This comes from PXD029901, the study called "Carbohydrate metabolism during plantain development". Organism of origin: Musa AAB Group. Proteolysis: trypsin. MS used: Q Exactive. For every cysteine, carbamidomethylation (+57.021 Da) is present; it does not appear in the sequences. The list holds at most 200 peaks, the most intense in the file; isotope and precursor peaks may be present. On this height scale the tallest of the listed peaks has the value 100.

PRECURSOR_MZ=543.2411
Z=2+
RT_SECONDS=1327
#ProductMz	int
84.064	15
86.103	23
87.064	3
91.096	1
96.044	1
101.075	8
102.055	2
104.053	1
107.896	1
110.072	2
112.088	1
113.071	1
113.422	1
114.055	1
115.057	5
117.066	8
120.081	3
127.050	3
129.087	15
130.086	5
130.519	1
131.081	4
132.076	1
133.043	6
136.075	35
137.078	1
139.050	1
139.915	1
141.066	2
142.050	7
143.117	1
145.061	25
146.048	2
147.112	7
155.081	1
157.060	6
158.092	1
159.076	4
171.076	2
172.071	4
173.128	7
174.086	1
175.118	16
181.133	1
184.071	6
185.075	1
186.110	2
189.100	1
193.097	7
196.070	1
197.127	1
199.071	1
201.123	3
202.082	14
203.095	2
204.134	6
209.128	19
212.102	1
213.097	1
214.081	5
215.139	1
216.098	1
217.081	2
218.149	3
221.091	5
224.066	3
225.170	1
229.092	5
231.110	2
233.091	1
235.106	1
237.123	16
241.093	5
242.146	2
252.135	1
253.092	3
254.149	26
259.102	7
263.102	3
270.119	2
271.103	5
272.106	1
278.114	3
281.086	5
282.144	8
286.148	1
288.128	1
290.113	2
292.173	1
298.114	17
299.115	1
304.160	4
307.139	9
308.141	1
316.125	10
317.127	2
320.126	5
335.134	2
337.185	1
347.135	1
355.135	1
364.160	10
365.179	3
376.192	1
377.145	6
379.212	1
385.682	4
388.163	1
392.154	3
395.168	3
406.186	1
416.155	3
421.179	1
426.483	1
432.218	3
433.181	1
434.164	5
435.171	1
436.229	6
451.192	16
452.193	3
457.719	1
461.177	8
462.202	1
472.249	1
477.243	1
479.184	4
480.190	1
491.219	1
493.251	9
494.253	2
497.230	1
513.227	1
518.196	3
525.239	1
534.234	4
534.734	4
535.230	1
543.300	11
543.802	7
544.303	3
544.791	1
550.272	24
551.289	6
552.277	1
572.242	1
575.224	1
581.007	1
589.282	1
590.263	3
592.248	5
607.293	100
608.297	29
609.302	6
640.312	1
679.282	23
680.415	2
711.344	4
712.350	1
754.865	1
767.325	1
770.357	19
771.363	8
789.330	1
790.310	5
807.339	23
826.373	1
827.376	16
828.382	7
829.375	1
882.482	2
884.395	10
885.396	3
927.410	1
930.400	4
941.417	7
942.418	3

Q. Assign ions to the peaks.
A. y(1) at 175.118 | y(3) at 379.212 | y(4) at 436.229 | y(5) at 493.251 | y(6) at 550.272 | y(7) at 607.293 | y(8) at 770.357 | y(8)(2+) at 385.682 | y(9) at 827.376 | y(10) at 884.395 | y(11) at 941.417 | b(2) at 145.061 | b(3) at 202.082 | b(4) at 259.102 | b(5) at 316.125 | b(6) at 479.184 | y(1)-NH3 at 158.092 | y(7)-NH3 at 590.263 | b(2)-H2O at 127.050 | b(3)-H2O at 184.071 | b(4)-H2O at 241.093 | b(5)-H2O at 298.114 | b(6)-H2O at 461.177 | b(7)-H2O at 518.196 | b(8)-H2O at 575.224 | a(2) at 117.066 | a(3) at 174.086 | a(4) at 231.110 | a(5) at 288.128 | a(6) at 451.192 | precursor-H2O(2+) at 534.234 | internal GGG at 172.071 | internal GY-CO at 193.097 | internal GY at 221.091 | internal GGGG at 229.092 | internal GGY at 278.114 | internal GGGY at 335.134 | imm R-NH3 at 112.088 | imm F at 120.081 | imm Y at 136.075 | imm Y iso1 at 137.078 | b(3)-H2O iso1 at 185.075 | b(5)-H2O iso1 at 299.115 | b(5) iso1 at 317.127 | a(6) iso1 at 452.193 | b(6) iso1 at 480.190 | y(5) iso1 at 494.253 | precursor-H2O(2+) iso1 at 534.734 | y(7) iso1 at 608.297 | y(7) iso2 at 609.302 | y(8) iso1 at 771.363 | y(9) iso1 at 828.382 | y(10) iso1 at 885.396 | y(11) iso1 at 942.418

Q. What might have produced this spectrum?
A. SGGGGYGGGGGFR (99%)

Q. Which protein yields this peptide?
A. (wild Malaysian banana) hypothetical protein (GSMUA_119690.1, A0A804IPQ8, Musa acuminata), residues 95 to 107.